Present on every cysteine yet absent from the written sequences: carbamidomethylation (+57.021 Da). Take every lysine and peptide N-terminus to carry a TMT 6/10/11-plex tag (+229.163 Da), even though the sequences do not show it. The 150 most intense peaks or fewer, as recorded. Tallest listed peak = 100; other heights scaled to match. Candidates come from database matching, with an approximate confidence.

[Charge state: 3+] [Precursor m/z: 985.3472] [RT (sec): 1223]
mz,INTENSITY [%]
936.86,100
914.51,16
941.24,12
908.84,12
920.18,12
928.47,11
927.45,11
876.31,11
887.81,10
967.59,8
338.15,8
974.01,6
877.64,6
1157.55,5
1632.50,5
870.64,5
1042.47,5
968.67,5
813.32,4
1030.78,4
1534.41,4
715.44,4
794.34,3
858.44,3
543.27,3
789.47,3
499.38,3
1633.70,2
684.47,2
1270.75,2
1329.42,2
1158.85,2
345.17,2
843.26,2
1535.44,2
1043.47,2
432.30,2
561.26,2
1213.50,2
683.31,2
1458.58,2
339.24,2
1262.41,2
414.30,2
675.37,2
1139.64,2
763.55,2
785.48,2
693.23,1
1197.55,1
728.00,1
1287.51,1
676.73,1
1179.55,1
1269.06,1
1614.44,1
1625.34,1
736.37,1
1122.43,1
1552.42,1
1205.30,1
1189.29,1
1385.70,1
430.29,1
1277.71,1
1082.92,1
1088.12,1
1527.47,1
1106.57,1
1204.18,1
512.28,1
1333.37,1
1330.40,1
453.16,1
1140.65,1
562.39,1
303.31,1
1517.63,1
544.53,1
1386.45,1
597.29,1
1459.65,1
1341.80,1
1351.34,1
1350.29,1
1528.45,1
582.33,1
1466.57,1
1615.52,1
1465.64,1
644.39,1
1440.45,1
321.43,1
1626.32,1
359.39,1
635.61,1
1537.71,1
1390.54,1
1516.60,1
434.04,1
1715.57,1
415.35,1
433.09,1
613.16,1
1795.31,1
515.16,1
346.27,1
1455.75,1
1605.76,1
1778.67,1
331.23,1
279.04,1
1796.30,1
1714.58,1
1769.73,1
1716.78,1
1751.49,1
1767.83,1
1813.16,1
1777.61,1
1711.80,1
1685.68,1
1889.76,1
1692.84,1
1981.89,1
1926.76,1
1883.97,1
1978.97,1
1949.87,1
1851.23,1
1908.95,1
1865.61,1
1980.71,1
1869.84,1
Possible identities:
1. EAS[Phospho]PSNSCQDS[Phospho]T[Phospho]DTESNNEEQR: very low
2. EAS[Phospho]PSNSCQDS[Phospho]TDT[Phospho]ESNNEEQR: very low
3. EAS[Phospho]PSNSCQDS[Phospho]TDTES[Phospho]NNEEQR: very low
Annotation (first sequence):
876.31 → y7
338.15 → y5 2+
1534.41 → b11-H2O
543.27 → y4-H2O
789.47 → y6
499.38 → b3-H3PO4
843.26 → y13 2+
1535.44 → b11-H2O 13C
432.30 → y3

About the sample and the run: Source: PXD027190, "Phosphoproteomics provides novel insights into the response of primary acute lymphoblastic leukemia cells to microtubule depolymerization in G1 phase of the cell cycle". Species: Homo sapiens. Sample details: strain: ALL-5 primary acute lymphoblastic leukemia cells; material: cells (G1 phase, elutriated); health: acute lymphoblastic leukemia; medium: Iscove's Modified Dulbecco's Medium with supplements; extract: phosphopeptide enriched (TiO2 and Fe-NTA). enzyme=trypsin. Tandem mass spectra were obtained on Orbitrap Fusion Lumos. The fragment scans are low resolution (about ±0.5 m/z).